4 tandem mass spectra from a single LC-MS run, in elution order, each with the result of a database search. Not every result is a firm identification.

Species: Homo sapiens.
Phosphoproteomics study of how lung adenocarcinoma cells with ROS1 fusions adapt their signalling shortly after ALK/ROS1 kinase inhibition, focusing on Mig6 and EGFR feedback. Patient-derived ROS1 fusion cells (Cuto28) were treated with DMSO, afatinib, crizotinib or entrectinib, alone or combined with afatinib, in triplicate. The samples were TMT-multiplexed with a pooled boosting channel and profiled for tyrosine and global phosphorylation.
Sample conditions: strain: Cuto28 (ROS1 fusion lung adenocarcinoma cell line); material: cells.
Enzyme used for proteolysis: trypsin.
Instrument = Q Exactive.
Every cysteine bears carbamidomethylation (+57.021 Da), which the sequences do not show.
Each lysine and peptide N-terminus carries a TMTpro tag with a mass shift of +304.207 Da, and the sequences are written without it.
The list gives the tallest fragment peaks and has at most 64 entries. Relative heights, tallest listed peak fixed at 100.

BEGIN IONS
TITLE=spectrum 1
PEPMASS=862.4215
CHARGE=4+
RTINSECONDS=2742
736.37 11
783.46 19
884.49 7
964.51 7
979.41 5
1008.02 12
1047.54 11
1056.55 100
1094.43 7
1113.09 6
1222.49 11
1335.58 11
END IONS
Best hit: TSQDY[Phospho]DQLPSCSDGSQAPARPPKPR
Conf.: fairly high, 90%
Molecular formula: C130[13C]14H231N38[15N]4O51PS
Protein's organism: Homo sapiens
Residues the ladder does not order: T1-D4, S12-D13, G14-R25
Peak labels: 1056.55 is y17++; 783.46 is y12++; 1008.02 is y16++; 1222.49 is b7+; 736.37 is b4+; 1335.58 is b8+; 1047.54 is y17-H2O++; 884.49 is y14++; 964.51 is y15++; 1094.43 is b6+; 1113.09 is y18++; 979.41 is b5+

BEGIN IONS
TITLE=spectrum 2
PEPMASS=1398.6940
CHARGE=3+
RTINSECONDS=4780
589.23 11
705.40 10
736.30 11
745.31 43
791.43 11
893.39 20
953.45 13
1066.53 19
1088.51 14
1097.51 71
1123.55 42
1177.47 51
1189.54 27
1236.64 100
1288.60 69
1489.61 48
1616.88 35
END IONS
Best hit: ENSGSSSIGIPIAVPTPSPPTIGPAAPGSAPGSQY[Phospho]GTMTR as its M+2 isotope
Conf.: medium, 80%
Peak labels: 1236.64 is b10+; 1097.51 is y22++; 1288.60 is y26++; 1177.47 is y10+; 1489.61 is y14+; 745.31 is y14++; 1123.55 is b9+; 1616.88 is b14+; 1189.54 is y24++; 893.39 is y18++; 1066.53 is b8+; 1088.51 is y22-H2O++; 953.45 is b7+; 589.23 is y10++; 736.30 is y14-H2O++

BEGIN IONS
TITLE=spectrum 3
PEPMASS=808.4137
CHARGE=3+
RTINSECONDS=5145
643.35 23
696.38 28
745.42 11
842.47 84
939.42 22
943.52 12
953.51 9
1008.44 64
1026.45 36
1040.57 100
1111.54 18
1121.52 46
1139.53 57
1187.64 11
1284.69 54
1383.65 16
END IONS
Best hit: LDY[Phospho]YSIPFPTPTTPLTGR
Conf.: low, 55%
Close rivals: LDYY[Phospho]SIPFPTPTTPLTGR, very low, 35%
Protein's organism: Homo sapiens
Peak labels (best match): 1040.57 is y10+; 842.47 is y8+; 1008.44 is b5-H2O+; 1139.53 is b6+; 1284.69 is y12+; 1121.52 is b6-H2O+; 1026.45 is b5+; 939.42 is b4+; 1111.54 is a6+; 1383.65 is b8+; 943.52 is y9+; 745.42 is y7+; 1187.64 is y11+

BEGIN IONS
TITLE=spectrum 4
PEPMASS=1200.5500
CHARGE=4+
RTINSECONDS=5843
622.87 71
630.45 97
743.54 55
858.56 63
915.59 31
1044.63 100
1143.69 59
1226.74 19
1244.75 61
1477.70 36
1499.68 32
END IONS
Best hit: VLLLDGEVTPY[Phospho]AN[Deamidated]T[Phospho]NNNAVDCNQVQLPQSDSSLQSLETSV as its M+1 isotope
Conf.: very low, 10%
Close rivals: VLLLDGEVTPY[Phospho]ANT[Phospho]N[Deamidated]NNAVDCNQVQLPQSDSSLQSLETSV as its M+1 isotope, very low, 10%; VLLLDGEVTPY[Phospho]ANT[Phospho]NN[Deamidated]NAVDCNQVQLPQSDSSLQSLETSV as its M+1 isotope, very low, 10%; VLLLDGEVTPY[Phospho]ANT[Phospho]NNNAVDCN[Deamidated]QVQLPQSDSSLQSLETSV as its M+1 isotope, very low, 10%
Peak labels (best match): 1044.63 is b7+; 630.45 is b3+; 858.56 is b5+; 1244.75 is b9+; 1143.69 is b8+; 743.54 is b4+; 1477.70 is y14+; 915.59 is b6+; 1226.74 is b9-H2O+